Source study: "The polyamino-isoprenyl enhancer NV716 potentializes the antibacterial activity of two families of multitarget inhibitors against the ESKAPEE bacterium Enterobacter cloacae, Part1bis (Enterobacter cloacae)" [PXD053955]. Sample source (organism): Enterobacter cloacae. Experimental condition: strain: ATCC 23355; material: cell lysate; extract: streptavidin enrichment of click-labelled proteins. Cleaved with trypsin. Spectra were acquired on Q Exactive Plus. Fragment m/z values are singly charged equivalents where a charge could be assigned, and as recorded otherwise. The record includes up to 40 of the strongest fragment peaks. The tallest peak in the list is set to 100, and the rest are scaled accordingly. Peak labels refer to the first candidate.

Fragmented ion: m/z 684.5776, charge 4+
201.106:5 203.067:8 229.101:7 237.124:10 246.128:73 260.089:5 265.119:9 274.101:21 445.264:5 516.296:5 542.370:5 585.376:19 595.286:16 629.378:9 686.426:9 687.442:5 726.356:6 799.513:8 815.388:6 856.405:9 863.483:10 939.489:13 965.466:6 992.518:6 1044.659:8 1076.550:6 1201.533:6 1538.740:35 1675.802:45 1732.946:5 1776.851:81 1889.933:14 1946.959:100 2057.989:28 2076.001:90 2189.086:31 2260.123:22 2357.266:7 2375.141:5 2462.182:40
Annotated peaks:
y3 +NRR	445.264
y11^2	726.356
y12 +S	1538.740
y13 +H	1675.802
y14 +T	1776.851
y15 +I	1889.933
y16 +G	1946.959
y17 +E	2076.001
y18 +L	2189.086
y19 +A	2260.123
y20 +D	2375.141
y21 +S	2462.182
y16-17^2	965.466
y17-18	2057.989
a2	246.128
internal SD	203.067
Likeliest peptide: C(cam)ISDALEGITHSLC(cam)TLEFQDNRR 0.99
Modifications: carbamidomethylation on C1 and carbamidomethylation on C14
Monoisotopic mass: 2734.2803 Da
Precursor mass error: +0.4 ppm
Share of listed intensity explained: 74%
Bonds covered: 12 of 22
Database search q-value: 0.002
Precursor neutral mass: 2734.281 Da
Stretches of unproven order: C1-I2, L13-D20, N21-R23